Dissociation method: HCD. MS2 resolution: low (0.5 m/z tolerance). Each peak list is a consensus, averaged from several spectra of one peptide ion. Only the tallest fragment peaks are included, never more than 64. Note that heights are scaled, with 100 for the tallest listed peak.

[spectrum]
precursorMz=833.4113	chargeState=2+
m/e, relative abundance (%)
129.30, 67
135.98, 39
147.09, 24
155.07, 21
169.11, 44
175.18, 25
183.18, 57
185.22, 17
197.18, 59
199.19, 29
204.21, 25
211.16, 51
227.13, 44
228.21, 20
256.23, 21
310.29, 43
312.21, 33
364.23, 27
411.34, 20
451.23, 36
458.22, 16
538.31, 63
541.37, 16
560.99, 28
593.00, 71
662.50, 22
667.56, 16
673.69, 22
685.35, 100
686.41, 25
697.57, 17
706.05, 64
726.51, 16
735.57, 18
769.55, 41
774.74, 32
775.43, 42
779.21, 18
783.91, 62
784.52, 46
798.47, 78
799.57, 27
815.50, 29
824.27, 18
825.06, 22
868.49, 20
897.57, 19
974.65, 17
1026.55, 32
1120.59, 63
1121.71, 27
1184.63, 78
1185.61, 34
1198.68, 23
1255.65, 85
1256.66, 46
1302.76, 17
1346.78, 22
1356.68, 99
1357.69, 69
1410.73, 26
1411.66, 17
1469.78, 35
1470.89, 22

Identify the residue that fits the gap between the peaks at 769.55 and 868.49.
It works out to 98.94, which fits valine (V) (residue mass 99.07).

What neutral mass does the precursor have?
Evaluating 2 × (m/z − 1.00728) gives 1664.808 Da.

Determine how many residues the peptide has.
Its length is 16 residues.

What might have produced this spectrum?
- VPLTGGDEVIFSSC[Carbamidomethyl]GK - 0.99

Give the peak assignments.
{"y1": 147.09, "a2": 169.11, "b2": 197.18, "y2": 204.21, "b3": 310.29, "y3": 364.23, "b4": 411.34, "y4": 451.23, "y5": 538.31, "y6": 685.35, "y6 13C": 686.41, "y14-H2O(2+)": 726.51, "y14(2+)": 735.57, "b8": 769.55, "y15(2+)": 783.91, "y7": 798.47, "y7 13C": 799.57, "b9": 868.49, "y8": 897.57, "y9": 1026.55, "y11": 1198.68, "y12": 1255.65, "y12 13C": 1256.66, "b13": 1302.76, "y13": 1356.68, "y13 13C": 1357.69, "y14": 1469.78, "y14 13C": 1470.89}

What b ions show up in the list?
b2, b3, b4, b8, b9 and b13.

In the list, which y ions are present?
y1, y2, y3, y4, y5, y6, y7, y8, y9, y11, y12, y13, y14 and y15.

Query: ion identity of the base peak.
mz=685.35; ion=y6; description=the last 6 residues (FSSCGK), charge 1+

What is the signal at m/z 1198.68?
The ion y11 accounts for m/z 1198.68: the last 11 residues (GDEVIFSSCGK), charge 1+.